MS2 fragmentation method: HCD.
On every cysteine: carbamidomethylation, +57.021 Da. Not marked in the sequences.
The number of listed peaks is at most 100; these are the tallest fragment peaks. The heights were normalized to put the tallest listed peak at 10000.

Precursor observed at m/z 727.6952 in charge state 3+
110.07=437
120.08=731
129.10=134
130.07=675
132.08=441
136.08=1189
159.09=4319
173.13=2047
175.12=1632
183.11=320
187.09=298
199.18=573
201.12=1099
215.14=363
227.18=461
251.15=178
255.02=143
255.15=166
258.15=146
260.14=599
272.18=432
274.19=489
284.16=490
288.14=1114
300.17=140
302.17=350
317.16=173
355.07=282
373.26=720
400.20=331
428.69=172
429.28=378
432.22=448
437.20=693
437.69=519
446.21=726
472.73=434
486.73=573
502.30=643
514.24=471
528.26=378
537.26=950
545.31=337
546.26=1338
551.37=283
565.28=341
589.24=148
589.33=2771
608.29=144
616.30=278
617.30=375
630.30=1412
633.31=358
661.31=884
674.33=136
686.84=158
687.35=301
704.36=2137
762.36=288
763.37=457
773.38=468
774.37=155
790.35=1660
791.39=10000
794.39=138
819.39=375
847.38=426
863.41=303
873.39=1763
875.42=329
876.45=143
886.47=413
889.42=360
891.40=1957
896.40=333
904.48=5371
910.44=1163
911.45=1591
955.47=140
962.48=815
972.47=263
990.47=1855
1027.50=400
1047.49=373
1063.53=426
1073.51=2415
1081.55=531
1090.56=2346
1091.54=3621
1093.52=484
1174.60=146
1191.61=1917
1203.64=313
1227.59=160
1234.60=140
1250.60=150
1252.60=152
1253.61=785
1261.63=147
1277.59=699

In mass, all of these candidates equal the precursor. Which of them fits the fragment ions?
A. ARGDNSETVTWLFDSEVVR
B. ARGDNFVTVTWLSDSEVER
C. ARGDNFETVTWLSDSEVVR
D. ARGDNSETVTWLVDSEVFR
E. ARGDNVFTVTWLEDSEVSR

C. b and y ion matches: 8 for A, 4 for B, 19 for C, 3 for D and 3 for E.

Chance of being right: 0.99
Peak annotations: y7 = 791.39, y8 = 904.48, imm W = 159.09, y5 = 589.33, b10-H2O = 1073.51, y9 = 1090.56, y6 = 704.36, TV-CO internal = 173.13, b8 = 891.40, y10 = 1191.61, b9 = 990.47, b8-H2O = 873.39, b7 = 790.35, y1 = 175.12, b11-H2O²⁺ = 630.30, b10²⁺ = 546.26, TW internal = 288.14, TV internal = 201.12, b10-H2O²⁺ = 537.26, b6 = 661.31, a9 = 962.48, imm F = 120.08, b8²⁺ = 446.21, y3 = 373.26, b11 = 1277.59, b8-H2O²⁺ = 437.20, y4 = 502.30, TW-CO internal = 260.14, b9-H2O²⁺ = 486.73, b8-NH3²⁺ = 437.69, TVT-H2O internal = 284.16, y2 = 274.19, b5 = 514.24, y7-H2O = 773.38, WL-CO internal = 272.18, y8-H2O = 886.47, a6 = 633.31, TVT internal = 302.17, b16-NH3²⁺ = 896.40, b4 = 400.20, TV-H2O internal = 183.11, a8 = 863.41, a7 = 762.36, b12-H2O²⁺ = 686.84, y7-NH3 = 774.37, WL internal = 300.17